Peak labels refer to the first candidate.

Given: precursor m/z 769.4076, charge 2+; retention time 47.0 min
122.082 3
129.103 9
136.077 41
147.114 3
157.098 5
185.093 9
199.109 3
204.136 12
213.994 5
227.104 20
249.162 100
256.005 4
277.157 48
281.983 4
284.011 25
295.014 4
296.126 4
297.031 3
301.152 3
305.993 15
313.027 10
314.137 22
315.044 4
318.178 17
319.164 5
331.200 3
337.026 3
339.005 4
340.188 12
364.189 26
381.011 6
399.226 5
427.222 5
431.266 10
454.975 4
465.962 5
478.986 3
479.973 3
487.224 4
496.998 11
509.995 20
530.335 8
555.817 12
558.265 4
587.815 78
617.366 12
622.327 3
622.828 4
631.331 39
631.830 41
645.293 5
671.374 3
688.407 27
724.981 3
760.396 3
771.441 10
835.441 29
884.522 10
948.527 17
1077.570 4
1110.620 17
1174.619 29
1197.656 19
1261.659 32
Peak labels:
- 147.114: y1 +K
- 204.136: y2 +G
- 318.178: y3 +N
- 431.266: y4 +L
- 530.335: y5 +V
- 617.366: y6 +S
- 688.407: y7 +A
- 835.441: y8 +M[Oxidation]
- 948.527: y9 +I
- 1077.570: y10 +E
- 1174.619: y11 +P
- 587.815: y11^2
- 1261.659: y12 +S
- 631.331: y12^2
- 277.157: b2 +YI
- 364.189: b3 +S
- 129.103: y1-18
- 301.152: y3-17
- 671.374: y7-17
- 771.441: y8-64
- 884.522: y9-64
- 1110.620: y11-64
- 555.817: y11-64^2
- 1197.656: y12-64
- 622.327: y12-18^2
- 249.162: a2
- 760.396: prec-18^2
- 157.098: int. SP-28
- 185.093: int. SP
- 199.109: int. PE-28
- 227.104: int. PE
- 296.126: int. SPE-18
- 314.137: int. SPE
- 340.188: int. PEI
- 427.222: int. ISPE
- 487.224: int. PEIM[Oxidation]
- 558.265: int. PEIM[Oxidation]A
- 645.293: int. PEIM[Oxidation]AS
- 136.077: Imm-Y
- 622.828: y12-18^2 M+1
- 631.830: y12^2 M+1
Top hit: YISPEIM[Oxidation]ASVLNGK, probability 99%
Chemical formula: C68H112N16O22S
Theoretical neutral mass: 1536.7858 Da
Precursor mass error: +9.7 ppm
Share of listed intensity explained: 83%
Bonds covered: 12 of 13
Source protein: M-phase inducer phosphatase 1 (CDC25A, P30304)
Organism: Homo sapiens
Precursor neutral mass: 1536.801 Da

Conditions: The sample comes from Homo sapiens. The sample was digested using trypsin. MS2 fragmentation method: HCD.